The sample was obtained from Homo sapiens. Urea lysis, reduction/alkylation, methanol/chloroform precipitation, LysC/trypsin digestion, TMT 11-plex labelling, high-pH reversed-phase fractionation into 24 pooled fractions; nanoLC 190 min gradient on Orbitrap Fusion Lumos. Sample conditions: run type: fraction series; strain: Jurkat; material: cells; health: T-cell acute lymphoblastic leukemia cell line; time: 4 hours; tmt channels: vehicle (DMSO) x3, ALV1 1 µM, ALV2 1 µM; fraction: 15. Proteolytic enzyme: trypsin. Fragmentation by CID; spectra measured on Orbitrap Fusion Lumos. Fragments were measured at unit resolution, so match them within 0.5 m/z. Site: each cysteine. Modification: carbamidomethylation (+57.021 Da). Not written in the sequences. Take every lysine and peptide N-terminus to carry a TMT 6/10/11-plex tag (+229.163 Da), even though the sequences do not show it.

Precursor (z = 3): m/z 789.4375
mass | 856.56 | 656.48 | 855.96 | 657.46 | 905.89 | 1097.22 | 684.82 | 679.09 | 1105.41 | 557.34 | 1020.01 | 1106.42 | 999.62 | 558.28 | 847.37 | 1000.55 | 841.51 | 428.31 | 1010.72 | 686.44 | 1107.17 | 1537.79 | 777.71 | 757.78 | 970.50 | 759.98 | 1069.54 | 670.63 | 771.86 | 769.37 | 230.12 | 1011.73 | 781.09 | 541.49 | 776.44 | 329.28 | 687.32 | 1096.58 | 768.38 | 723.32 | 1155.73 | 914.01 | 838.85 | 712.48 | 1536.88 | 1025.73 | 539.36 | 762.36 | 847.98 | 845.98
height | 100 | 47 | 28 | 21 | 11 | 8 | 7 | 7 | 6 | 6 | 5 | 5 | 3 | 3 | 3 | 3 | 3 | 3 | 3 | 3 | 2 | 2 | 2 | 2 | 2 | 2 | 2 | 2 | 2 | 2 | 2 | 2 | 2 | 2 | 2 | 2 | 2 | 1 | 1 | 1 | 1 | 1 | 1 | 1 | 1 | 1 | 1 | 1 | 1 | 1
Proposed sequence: VVIDPQEKPSEEPLGDR (prob. 99%)
Calculated mass: 2365.2895 Da
Mass error: +0.5 ppm
Explained intensity: 44%
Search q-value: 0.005
Protein: 3'-5' RNA nuclease TATDN2 (TATDN2, Q93075)
Location: 275-291
Protein's organism: Homo sapiens
Stretches of unproven order: I3-D4, P5-E7, P9-E11, P13-R17
Fragment annotation:
ion	m/z
b2	428.31
y5	557.34
b4	656.48
b4 M+1	657.46
y10^2	679.09
b8^2	684.82
y6	686.44
y13^2	855.96
b12^2	905.89
y15^2	970.50
y9	999.62
y16^2	1020.01